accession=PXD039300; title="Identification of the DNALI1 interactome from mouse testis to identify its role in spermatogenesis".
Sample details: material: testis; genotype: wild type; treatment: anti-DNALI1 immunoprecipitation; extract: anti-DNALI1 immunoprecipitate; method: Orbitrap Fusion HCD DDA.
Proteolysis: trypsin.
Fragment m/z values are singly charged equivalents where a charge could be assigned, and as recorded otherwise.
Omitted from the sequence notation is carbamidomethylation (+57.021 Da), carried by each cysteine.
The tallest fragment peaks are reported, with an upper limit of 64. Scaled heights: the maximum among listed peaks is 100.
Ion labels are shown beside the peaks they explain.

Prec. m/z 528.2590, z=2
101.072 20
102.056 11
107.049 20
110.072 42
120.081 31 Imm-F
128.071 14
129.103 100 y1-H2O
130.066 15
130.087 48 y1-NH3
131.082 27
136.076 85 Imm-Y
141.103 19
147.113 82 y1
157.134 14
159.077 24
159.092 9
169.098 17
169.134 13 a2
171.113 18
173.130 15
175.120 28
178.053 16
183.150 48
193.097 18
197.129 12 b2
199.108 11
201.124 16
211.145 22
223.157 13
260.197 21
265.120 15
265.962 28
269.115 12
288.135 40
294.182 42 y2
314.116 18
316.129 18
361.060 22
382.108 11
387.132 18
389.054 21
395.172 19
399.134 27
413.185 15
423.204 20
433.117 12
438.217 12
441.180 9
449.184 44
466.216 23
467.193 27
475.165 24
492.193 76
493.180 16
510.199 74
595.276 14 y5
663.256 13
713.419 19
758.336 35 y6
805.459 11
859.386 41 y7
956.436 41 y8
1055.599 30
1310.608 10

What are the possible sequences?
VPTYADDFK [high]